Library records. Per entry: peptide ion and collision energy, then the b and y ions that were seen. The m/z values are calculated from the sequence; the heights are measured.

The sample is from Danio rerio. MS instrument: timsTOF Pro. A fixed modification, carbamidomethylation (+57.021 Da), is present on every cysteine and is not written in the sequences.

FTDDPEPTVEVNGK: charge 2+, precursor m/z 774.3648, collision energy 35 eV
249.1234	42	b_2
364.1503	100	b_3
417.2456	53	y_4
479.1772	60	b_4
546.2882	40	y_5
576.2300	90	b_5
645.3566	32	y_6
705.2726	100	b_6
746.4043	21	y_7
802.3254	15	b_7
843.4570	40	y_8
1069.5524	44	y_10
1184.5793	21	y_11
1230.5525	18	b_11

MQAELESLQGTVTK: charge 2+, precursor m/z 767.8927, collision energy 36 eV
248.1605	28	y_2
260.1064	37	b_2
331.1435	34	b_3
347.2289	100	y_3
448.2766	60	y_4
460.1860	53	b_4
505.2980	48	y_5
573.2701	43	b_5
633.3566	32	y_6
702.3127	29	b_6
746.4407	22	y_7
789.3447	7	b_7
833.4727	54	y_8
902.4288	35	b_8
962.5153	24	y_9
1075.5994	33	y_10
1087.5088	7	b_10
1204.6420	29	y_11
1275.6791	31	y_12

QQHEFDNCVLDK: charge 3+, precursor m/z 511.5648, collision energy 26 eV
262.1397	36	y_2
317.6651	33	y_5²⁺
375.2238	100	y_3
394.1833	28	b_3
450.1858	22	b_7²⁺
474.2922	51	y_4
505.7342	18	y_8²⁺
523.2260	17	b_4
530.2010	49	b_8²⁺
634.3229	37	y_5
638.7850	32	y_10²⁺
670.2944	14	b_5
748.3658	13	y_6
785.3213	19	b_6
863.3928	20	y_7
899.3642	15	b_7
1010.4612	6	y_8

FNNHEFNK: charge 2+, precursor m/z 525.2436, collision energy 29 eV
262.1186	53	b_2
376.1615	81	b_3
408.2242	47	y_3
513.2205	58	b_4
537.2667	100	y_4
642.2631	18	b_5
674.3256	60	y_5
788.3686	46	y_6
789.3315	35	b_6
902.4115	37	y_7
903.3744	75	b_7

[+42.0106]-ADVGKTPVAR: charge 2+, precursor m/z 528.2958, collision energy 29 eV
246.1561	29	y_2
328.1503	21	b_3
345.2245	29	y_3
385.1718	37	b_4
442.2773	76	y_4
513.2667	15	b_5
543.3250	100	y_5
614.3144	8	b_6
671.4199	47	y_6
728.4413	37	y_7
827.5098	9	y_8

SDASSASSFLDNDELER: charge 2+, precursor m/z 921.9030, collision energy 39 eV
274.1034	69	b_3
304.1616	72	y_2
361.1354	61	b_4
417.2456	15	y_3
448.1674	74	b_5
519.2045	75	b_6
546.2882	52	y_4
606.2366	59	b_7
661.3151	39	y_5
693.2686	51	b_8
775.3581	62	y_6
840.3370	15	b_9
890.3850	100	y_7
953.4211	31	b_10
1003.4691	44	y_8
1150.5375	15	y_9
1237.5696	36	y_10
1324.6016	15	y_11
1395.6387	44	y_12

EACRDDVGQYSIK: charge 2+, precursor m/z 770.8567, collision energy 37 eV
260.1969	34	y_2
347.2289	100	y_3
510.2922	67	y_4
517.2188	66	b_4
632.2457	43	b_5
638.3508	41	y_5
695.3723	69	y_6
747.2726	33	b_6
794.4407	31	y_7
846.3411	72	b_7
903.3625	67	b_8
1031.4211	98	b_9
1194.4844	20	b_10
1281.5165	46	b_11

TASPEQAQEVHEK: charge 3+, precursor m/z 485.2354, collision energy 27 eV
276.1554	52	y_2
357.1768	19	b_4
413.2143	47	y_3
484.7434	49	y_8²⁺
486.2195	42	b_5
512.2827	35	y_4
549.2647	28	y_9²⁺
589.7755	100	b_11²⁺
597.7911	98	y_10²⁺
614.2780	34	b_6
641.3071	33	y_11²⁺
641.3253	27	y_5
676.8257	53	y_12²⁺
685.3151	33	b_7
769.3839	62	y_6
840.4210	79	y_7
968.4796	47	y_8
1097.5222	12	y_9
1194.5750	39	y_10

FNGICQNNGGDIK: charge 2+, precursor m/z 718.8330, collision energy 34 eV
260.1969	47	y_2
262.1186	49	b_2
319.1401	82	b_3
375.2238	73	y_3
432.2242	68	b_4
432.2453	14	y_4
489.2668	41	y_5
592.2548	88	b_5
603.3097	13	y_6
717.3526	100	y_7
720.3134	45	b_6
834.3563	28	b_7
845.4112	55	y_8
1005.4207	28	b_9
1005.4418	81	y_9
1118.5259	26	y_10
1175.5474	26	y_11
1177.4691	15	b_11

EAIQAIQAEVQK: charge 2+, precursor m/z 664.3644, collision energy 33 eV
201.0870	16	b_2
275.1714	48	y_2
314.1711	47	b_3
374.2398	88	y_3
442.2296	49	b_4
503.2824	41	y_4
513.2667	100	b_5
574.3195	74	y_5
626.3508	38	b_6
702.3781	82	y_6
754.4094	9	b_7
815.4622	53	y_7
825.4465	28	b_8
886.4993	74	y_8
1014.5579	26	y_9